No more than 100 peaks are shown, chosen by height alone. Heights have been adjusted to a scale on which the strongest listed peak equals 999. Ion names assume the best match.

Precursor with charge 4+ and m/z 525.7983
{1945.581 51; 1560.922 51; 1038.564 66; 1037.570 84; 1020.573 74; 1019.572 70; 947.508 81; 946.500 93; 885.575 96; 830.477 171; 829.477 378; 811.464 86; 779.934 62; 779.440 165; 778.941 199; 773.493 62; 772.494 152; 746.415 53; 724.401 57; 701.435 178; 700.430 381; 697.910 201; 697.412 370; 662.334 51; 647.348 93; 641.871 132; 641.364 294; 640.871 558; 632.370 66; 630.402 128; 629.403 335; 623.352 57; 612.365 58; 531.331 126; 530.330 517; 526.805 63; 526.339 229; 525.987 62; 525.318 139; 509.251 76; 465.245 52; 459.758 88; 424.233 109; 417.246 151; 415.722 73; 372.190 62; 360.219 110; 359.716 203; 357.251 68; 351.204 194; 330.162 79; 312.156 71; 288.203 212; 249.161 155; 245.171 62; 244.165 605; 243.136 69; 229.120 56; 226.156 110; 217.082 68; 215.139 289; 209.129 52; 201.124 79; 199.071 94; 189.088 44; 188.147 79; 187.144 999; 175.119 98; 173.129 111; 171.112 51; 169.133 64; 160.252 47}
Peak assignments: 244.165 = y2, 357.251 = y3, 772.494 = y7, 885.575 = y8, 612.365 = y11^2, 640.871 = y12^2, 697.412 = y13^2, 778.941 = y14^2, 215.139 = b2, 226.156 = y2-18, 946.500 = b9-18, 187.144 = a2, 171.112 = int. LG, 173.129 = int. SL-28, 189.088 = int. ES-28, 199.071 = int. ES-18, 201.124 = int. SL, 217.082 = int. ES, 243.136 = int. LE, 372.190 = int. LGSN, 188.147 = a2 13C, 245.171 = y2 13C, 697.910 = y13^2 13C, 773.493 = y7 13C, 779.440 = y14^2 13C, 779.934 = y14^2 13C2, 947.508 = b9-18 13C
Possible sequences:
1. TLESLYLGSNHISSIKLPK (confidence 0.99)
Elemental formula: C95H158N24O29
Precursor error: +0.7 ppm
Explained intensity: 45%
Cleavages seen: 9 of 18
Source protein: CD180 antigen (Cd180, Q62192)
Order taken from the database: T1-L2, E3-L5, S9-H11, S13-K16, P18-K19
Probable second peptide in the scan: KGGKEFVEAVLELR/3 at m/z 525.63, with 175.119 = y1, 288.203 = y2, 417.246 = y3, 530.330 = y4, 629.403 = y5, 647.348 = b6, 746.415 = b7, 829.477 = y7

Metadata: Organism of origin: Mus musculus. Enzyme used for proteolysis: trypsin. MS/MS on Orbitrap Exploris 480, fragmentation by HCD.